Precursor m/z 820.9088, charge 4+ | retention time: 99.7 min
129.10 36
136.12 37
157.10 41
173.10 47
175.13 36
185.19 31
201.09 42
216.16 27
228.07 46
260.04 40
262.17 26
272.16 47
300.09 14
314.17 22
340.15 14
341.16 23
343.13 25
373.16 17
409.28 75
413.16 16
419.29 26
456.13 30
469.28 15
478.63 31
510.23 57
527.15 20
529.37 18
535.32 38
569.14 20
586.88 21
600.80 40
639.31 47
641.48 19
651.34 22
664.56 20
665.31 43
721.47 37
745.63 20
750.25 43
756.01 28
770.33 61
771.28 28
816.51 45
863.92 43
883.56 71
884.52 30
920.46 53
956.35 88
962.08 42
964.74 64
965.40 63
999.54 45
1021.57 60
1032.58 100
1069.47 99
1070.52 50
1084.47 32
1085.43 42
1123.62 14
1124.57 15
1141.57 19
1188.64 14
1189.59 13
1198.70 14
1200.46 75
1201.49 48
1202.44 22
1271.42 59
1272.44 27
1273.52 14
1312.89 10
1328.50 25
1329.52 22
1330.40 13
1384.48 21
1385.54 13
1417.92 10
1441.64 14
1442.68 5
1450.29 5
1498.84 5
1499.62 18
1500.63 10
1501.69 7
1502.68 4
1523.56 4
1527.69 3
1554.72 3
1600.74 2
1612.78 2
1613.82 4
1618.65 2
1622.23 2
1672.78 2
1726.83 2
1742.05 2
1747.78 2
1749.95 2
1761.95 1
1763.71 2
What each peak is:
157.10	y1-H2O+
173.10	a2+
175.13	y1+
201.09	b2+
314.17	b3+
409.28	y3+
478.63	b9++
510.23	y4+
535.32	b10++
600.80	b11++ or y10++
639.31	y5+
665.31	b12++
721.47	b13++
750.25	y13++
770.33	y6+
771.28	y6+ 13C
816.51	precursor-H2O++++
863.92	y15++
883.56	y7+
884.52	y7+ 13C
920.46	y16++
956.35	b9+
1069.47	b10+
1070.52	b10+ 13C
1085.43	y9+
1200.46	y10+
1201.49	y10+ 13C
1271.42	y11+
1272.44	y11+ 13C
1328.50	b12+
1329.52	b12+ 13C
1384.48	y12+
1385.54	y12+ 13C
1441.64	b13+
1442.68	b13+ 13C
1499.62	y13+
1500.63	y13+ 13C
1554.72	b14+
1612.78	y14+
1726.83	y15+
Peptide: SLIAGHM(ox)TEIMQLLNLDLADDSLMETPHR
Assignment confidence: very strong
Modifications: oxidation on M7
Formula: C139H230N38O47S3
Calculated mass: 3279.5938 Da
Mass error: +3.8 ppm
Matched intensity: 55%
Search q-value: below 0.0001
Precursor neutral mass: 3279.606 Da

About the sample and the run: Proteolysis was carried out with trypsin. MS/MS on Orbitrap Fusion, fragmentation by HCD. The fragment scans are low resolution (about ±0.5 m/z).